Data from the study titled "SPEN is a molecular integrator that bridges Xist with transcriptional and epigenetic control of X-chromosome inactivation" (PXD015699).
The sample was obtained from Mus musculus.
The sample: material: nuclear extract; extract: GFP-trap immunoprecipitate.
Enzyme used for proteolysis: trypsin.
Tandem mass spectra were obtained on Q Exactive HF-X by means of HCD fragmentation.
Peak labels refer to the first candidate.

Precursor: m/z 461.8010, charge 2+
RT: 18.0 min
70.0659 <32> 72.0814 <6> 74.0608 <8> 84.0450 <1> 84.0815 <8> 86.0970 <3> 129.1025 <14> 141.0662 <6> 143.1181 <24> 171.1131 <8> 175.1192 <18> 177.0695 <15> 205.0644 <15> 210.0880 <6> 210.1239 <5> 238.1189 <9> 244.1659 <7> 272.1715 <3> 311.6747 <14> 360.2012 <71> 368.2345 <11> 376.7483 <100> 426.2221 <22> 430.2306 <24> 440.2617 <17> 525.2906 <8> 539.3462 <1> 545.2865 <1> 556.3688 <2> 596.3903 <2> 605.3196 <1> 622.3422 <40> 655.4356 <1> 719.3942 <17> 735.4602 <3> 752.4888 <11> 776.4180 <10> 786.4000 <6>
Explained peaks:
ion	m/z
y1	175.1192
y2	272.1715
y4	556.3688
y5	655.4356
y6	752.4888
y6++	376.7483
b2	171.1131
y4-NH3	539.3462
y6-NH3	735.4602
y6-NH3++	368.2345
a2	143.1181
imm(P)	70.0659
imm(V)	72.0814
imm(K-NH3)	84.0815
Possible identities:
#1 AVPVKRPR [0.99]
Share of listed intensity explained: 42% | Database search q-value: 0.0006 | Protein match: RNA-binding protein Raly (Raly, Q64012) | Location: 142-149 | Organism: Mus musculus
Likely interfering peptide: M(ox)GPPVGGHR, charge 2, m/z 462.23; its peaks: b2 205.0644, y4 426.2221, y5 525.2906, y6 622.3422, y7 719.3942, y8 776.4180